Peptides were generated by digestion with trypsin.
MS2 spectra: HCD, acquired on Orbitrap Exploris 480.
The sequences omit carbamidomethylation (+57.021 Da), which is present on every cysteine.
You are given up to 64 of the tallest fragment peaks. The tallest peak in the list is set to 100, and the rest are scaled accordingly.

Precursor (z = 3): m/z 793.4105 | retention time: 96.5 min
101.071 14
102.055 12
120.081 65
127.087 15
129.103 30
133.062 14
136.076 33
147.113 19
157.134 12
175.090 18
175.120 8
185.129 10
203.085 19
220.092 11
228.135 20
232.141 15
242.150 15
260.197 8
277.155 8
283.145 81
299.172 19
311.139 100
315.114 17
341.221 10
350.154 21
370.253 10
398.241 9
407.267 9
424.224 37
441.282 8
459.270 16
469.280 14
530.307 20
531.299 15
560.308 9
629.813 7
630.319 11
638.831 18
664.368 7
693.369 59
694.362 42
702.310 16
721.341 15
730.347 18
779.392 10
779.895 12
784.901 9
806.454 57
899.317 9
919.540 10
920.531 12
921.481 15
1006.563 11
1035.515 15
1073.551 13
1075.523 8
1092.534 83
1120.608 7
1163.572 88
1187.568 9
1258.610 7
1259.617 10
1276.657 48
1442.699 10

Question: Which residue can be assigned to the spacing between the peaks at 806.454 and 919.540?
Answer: The spacing comes out at 113.086. That corresponds to leucine or isoleucine (L/I), residue mass 113.084.

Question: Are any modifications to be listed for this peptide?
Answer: No, nothing to report.

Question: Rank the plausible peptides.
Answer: AMFVPHYNLNANSIIYALNGR (99%)

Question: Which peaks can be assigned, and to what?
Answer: Imm-F 120.081 | y6 693.369 | y7 806.454 | Imm-Y 136.076 | b3 350.154 | y5 530.307 | int. LNA 299.172 | b2 203.085 | b13²⁺ 730.347 | a2 175.090 | y4 459.270 | b13-H2O²⁺ 721.341 | y2 232.141 | b11²⁺ isotope 630.319 | y9 1006.563 | b11 isotope 1259.617 | y8 919.540 | b10 1187.568 | y1 175.120 | b11 1258.610 | b11²⁺ 629.813 | y10 1120.608

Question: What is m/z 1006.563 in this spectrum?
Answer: The signal at m/z 1006.563 corresponds to y9, namely the last 9 residues (SIIYALNGR), charge 1+.

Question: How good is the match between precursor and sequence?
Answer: Referenced to the computed m/z of 793.4073, the error is +4.0 ppm.